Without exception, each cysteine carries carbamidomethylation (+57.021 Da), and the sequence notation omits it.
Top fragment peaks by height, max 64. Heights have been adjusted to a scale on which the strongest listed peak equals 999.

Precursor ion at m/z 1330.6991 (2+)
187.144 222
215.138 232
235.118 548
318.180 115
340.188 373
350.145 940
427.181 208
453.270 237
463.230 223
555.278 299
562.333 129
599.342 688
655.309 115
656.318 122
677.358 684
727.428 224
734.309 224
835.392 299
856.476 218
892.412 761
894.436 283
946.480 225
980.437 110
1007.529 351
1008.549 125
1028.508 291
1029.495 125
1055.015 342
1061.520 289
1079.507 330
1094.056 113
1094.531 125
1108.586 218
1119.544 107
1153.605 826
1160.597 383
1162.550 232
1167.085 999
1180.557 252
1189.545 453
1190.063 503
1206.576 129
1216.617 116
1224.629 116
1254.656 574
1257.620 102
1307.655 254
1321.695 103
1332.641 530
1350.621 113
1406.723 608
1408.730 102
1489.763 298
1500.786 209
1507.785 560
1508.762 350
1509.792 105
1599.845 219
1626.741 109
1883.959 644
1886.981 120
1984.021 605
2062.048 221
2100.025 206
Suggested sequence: TLLPHDPTADVFVTPAEEKPIEIQ
Conf.: 0.99
Modifications: none
Protein match: Ribosome biogenesis protein BRX1 homolog (BRIX1, Q8TDN6)
Position in protein: 296-319
Taxon: Homo sapiens
Observed mass: 2659.384 Da
Peak assignments:
187.144 222 a2
215.138 232 b2
235.118 548 PH internal
318.180 115 n/a
340.188 373 PIE internal
350.145 940 PHD internal
427.181 208 PAEE internal
453.270 237 PIEI internal
463.230 223 LPHD internal
555.278 299 PAEEK internal
562.333 129 b5
599.342 688 y5
655.309 115 n/a
656.318 122 n/a
677.358 684 b6
727.428 224 y6
734.309 224 n/a
835.392 299 n/a
856.476 218 y7
892.412 761 n/a
894.436 283 n/a
946.480 225 n/a
980.437 110 n/a
1007.529 351 n/a
1008.549 125 n/a
1028.508 291 n/a
1029.495 125 n/a
1055.015 342 n/a
1061.520 289 b10
1079.507 330 n/a
1094.056 113 n/a
1094.531 125 n/a
1108.586 218 n/a
1119.544 107 n/a
1153.605 826 y10
1160.597 383 b11
1162.550 232 n/a
1167.085 999 y21^2
1180.557 252 n/a
1189.545 453 n/a
1190.063 503 n/a
1206.576 129 n/a
1216.617 116 n/a
1224.629 116 n/a
1254.656 574 y11
1257.620 102 n/a
1307.655 254 b12
1321.695 103 prec-H2O^2
1332.641 530 n/a
1350.621 113 n/a
1406.723 608 b13
1408.730 102 n/a
1489.763 298 b14-H2O
1500.786 209 y13
1507.785 560 b14
1508.762 350 n/a
1509.792 105 n/a
1599.845 219 y14
1626.741 109 n/a
1883.959 644 n/a
1886.981 120 y17
1984.021 605 y18
2062.048 221 b19
2100.025 206 n/a

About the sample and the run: Sample source (organism): Homo sapiens. Sample conditions: strain: K562; treatment: none (nuclear proteome); extract: nuclear extract, FASP digest; method: label-free, SAX fractionation; fraction: SAX pH 3. Peptides were fragmented with HCD.